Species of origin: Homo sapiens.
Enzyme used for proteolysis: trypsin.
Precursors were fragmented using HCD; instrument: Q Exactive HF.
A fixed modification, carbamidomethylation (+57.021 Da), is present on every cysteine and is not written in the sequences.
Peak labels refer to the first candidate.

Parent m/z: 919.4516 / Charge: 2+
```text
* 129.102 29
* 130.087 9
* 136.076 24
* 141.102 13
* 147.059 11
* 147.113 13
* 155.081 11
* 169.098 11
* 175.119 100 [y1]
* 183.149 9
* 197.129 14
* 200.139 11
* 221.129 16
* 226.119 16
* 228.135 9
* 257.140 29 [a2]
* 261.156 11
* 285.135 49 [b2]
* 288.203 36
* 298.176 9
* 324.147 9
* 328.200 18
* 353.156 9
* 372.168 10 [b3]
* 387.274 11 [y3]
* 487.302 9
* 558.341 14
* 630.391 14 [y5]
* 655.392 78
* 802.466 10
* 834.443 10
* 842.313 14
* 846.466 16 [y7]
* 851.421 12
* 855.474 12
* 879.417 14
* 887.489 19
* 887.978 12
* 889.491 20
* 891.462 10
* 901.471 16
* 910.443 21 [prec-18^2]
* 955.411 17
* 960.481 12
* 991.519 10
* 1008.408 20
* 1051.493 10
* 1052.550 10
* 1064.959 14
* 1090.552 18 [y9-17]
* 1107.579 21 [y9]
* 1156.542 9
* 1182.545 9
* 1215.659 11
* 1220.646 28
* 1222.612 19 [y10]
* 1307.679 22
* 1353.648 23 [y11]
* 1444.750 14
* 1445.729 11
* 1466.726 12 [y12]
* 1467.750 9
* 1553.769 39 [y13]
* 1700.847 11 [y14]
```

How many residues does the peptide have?
15 residues long.

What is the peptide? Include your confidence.
HFSIMDFNSEKDIVR
Posterior probability: 99%